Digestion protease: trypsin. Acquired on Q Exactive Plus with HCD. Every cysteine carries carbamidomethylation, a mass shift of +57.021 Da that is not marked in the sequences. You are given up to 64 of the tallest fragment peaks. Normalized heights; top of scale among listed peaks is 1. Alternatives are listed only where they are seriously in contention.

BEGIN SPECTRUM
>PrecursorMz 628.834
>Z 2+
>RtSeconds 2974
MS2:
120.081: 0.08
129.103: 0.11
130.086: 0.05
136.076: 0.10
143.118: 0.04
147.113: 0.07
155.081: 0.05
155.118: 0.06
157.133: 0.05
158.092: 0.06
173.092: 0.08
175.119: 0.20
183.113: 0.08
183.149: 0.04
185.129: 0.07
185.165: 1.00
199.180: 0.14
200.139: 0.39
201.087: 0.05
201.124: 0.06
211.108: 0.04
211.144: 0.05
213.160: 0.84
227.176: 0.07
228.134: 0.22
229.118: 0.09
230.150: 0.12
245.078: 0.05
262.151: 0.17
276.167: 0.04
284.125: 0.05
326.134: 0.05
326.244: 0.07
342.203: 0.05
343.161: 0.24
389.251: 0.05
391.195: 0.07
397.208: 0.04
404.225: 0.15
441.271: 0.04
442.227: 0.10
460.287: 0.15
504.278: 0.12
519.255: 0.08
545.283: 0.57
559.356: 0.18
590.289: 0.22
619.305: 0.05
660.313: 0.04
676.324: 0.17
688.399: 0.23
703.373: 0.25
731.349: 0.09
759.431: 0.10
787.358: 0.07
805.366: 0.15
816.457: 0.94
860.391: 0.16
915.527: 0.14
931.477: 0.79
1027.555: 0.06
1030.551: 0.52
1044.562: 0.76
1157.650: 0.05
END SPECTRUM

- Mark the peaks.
  y1-17 158.092, y1 175.119, a2 185.165, b2 213.160, y2 262.151, int(ADP) 284.125, b3 326.244, y4 545.283, y5 660.313, y6 731.349, y7 860.391

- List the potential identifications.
  VLIAEADPWSR
Reliability: high, 99%

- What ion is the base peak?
  At m/z 185.165 the ion is a2, which denotes the first 2 residues (VL), charge 1+, minus CO.

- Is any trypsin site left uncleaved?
  No, none.